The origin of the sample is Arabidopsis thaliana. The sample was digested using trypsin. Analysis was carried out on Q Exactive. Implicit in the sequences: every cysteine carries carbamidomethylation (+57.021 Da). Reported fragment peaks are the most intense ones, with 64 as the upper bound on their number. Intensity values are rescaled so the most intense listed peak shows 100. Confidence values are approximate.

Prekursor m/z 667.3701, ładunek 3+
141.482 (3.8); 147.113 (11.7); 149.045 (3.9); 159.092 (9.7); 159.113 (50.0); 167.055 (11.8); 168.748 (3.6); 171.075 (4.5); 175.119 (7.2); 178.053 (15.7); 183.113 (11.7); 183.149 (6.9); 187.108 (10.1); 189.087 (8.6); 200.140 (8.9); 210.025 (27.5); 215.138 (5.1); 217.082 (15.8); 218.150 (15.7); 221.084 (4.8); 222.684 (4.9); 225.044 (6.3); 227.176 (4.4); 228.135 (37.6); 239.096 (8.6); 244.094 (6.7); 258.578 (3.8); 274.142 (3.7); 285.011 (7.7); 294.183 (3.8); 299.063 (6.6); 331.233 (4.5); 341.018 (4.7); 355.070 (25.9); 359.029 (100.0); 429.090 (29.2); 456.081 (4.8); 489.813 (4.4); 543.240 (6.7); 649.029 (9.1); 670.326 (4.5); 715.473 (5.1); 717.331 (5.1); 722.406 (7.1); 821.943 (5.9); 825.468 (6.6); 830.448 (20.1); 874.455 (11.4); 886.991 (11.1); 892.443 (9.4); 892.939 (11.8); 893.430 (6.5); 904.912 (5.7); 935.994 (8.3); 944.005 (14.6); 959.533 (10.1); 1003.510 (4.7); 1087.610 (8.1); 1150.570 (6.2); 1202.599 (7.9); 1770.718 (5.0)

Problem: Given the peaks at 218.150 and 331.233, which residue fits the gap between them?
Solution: Taking the difference yields 113.083, in agreement with leucine or isoleucine (L/I), residue mass 113.084.

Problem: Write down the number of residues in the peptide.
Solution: Number of residues: 18.

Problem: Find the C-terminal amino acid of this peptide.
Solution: Lysine, K.

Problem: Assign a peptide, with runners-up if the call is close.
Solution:
1. LNLSENELKDEGTILIAK, 0.99

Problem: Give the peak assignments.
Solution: 228.135 b2; 830.448 y15^2; 218.150 y2; 944.005 y17^2; 147.113 y1; 886.991 y16^2; 959.533 y9; 200.140 a2; 722.406 y13^2; 715.473 y7; 331.233 y3

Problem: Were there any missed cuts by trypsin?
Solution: Missed cleavages: 1; C-terminal to K9.

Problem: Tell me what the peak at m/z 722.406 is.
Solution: What appears at m/z 722.406 is y13^2, namely the last 13 residues (NELKDEGTILIAK), charge 2+.

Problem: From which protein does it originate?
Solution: RAN GTPase-activating protein 1 (RANGAP1, Q9LE82), residues 411 to 428; it is shared, with other genes numbering 1.

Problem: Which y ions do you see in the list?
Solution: y1, y2, y3, y7, y9, y13, y15, y16 and y17.